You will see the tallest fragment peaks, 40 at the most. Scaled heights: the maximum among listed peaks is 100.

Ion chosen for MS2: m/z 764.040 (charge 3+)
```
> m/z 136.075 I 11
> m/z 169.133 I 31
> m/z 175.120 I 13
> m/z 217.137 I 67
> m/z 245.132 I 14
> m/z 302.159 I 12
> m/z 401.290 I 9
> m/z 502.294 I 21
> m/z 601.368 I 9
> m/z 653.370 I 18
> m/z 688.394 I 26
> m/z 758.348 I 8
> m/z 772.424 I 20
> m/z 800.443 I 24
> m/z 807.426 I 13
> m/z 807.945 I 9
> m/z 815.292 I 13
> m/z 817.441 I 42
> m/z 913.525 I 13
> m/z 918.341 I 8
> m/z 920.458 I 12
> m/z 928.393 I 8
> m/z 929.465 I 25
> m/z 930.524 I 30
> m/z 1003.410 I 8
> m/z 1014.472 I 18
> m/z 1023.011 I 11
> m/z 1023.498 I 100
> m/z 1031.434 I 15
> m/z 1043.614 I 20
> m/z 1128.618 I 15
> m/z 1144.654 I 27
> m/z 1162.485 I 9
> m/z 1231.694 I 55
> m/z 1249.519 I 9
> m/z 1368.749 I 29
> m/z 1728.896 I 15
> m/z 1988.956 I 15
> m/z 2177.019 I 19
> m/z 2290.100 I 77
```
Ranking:
  LSC[Carbamidomethyl]RPC[Carbamidomethyl]EAGMSQLFHDLLR | 0.90
PTMs: carbamidomethylation on C3 and carbamidomethylation on C6 | Formula: C96H156N30O29S3 | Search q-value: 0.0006 | Residues whose order the peaks leave open: S2-G9, H15-D16
Matched peaks:
175.120,y1 +R
401.290,y3 +LL
653.370,y5 +HD
800.443,y6 +F
913.525,y7 +L
1128.618,y9 +SQ
2177.019,y18
1031.434,b9
1162.485,b10 +M
1249.519,b11 +S
2290.100,precursor
Probable second peptide in the scan: LMGMENSSAHSTLIESVLVDR/3 at m/z 763.71, with b2 245.132, y5 601.368, y7 817.441, y8 930.524, y9 1043.614, y10 1144.654, y11 1231.694, y12 1368.749

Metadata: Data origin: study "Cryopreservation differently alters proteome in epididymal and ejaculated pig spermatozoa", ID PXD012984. Species of origin: Sus scrofa domesticus. Experimental condition: material: spermatozoa. Proteolysis was carried out with trypsin. Spectrometer: TripleTOF 5600.